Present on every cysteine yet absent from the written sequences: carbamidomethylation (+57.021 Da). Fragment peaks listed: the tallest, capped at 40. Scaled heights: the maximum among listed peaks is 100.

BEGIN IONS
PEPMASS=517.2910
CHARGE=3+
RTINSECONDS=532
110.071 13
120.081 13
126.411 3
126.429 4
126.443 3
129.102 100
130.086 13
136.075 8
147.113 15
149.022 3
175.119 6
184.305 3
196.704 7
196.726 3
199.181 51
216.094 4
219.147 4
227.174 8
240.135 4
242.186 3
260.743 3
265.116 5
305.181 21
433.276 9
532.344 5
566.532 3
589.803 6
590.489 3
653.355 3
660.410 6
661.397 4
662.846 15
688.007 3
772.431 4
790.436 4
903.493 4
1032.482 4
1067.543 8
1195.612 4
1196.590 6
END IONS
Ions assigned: y1-H2O (129.102); y1-NH3 (130.086); Imm-Y (136.075); y1 (147.113); a2 (199.181); b2 (227.174); y3 (305.181); y4 (433.276); y5 (532.344); y6 (660.410); y7-NH3 (772.431); y8 (903.493); y10 (1195.612)
Putative IDs:
1. LLKEYNEQVKGTK (0.99)
Molecular formula: C69H116N18O22
Calculated mass: 1548.8512 Da
Precursor error: +0.0 ppm
Share of listed intensity explained: 64%
Taxon: Sordaria macrospora
Neutral mass: 1548.851 Da
Residues the ladder does not order: E4-Y5, N6-E7, G11-T12

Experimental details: Organism(s): Sordaria macrospora. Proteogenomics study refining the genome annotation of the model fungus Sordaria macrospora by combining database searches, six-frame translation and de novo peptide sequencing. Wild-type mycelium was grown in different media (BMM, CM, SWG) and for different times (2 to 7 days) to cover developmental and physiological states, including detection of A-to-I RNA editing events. The sample: strain: R19027 (wild type); genotype: wild type; genome: PRJNA391581; material: mycelium; time: 7 days; medium: BMM liquid medium; method: trypsin digestion, pH 8. The digest was prepared with trypsin.